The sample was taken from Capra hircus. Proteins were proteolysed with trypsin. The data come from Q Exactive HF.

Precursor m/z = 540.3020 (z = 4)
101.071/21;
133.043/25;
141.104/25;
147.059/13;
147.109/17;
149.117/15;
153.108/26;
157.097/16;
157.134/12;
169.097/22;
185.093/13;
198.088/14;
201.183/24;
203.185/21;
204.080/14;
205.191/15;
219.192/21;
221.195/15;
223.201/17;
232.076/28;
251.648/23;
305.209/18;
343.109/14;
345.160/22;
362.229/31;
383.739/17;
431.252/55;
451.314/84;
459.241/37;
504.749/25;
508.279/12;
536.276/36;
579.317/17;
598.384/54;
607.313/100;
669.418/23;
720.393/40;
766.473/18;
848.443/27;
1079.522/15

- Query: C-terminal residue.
  That is lysine (K).

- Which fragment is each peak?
  immonium Q at 101.071; immonium C(cam) at 133.043; internal PA at 169.097; cleaved tag at 305.209; b1 at 362.229; y4^2 at 383.739; y1 at 451.314; a2 at 508.279; b2 at 536.276; a3 at 579.317; y2 at 598.384; b3 at 607.313; y3 at 669.418; b4 at 720.393; y4 at 766.473; b5 at 848.443; b7 at 1079.522

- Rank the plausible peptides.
  [iTRAQ8plex]-GC[Propionamide]ALQC[Carbamidomethyl]AILSPAFK[iTRAQ8plex] (90%)

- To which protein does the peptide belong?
  Heat shock 70 kDa protein 4L (HSPA4L, A0A452FUJ9), residues 558 to 571 (shared; other genes: 7).

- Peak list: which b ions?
  b1, b2, b3, b4, b5 and b7.

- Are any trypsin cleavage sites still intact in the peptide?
  None.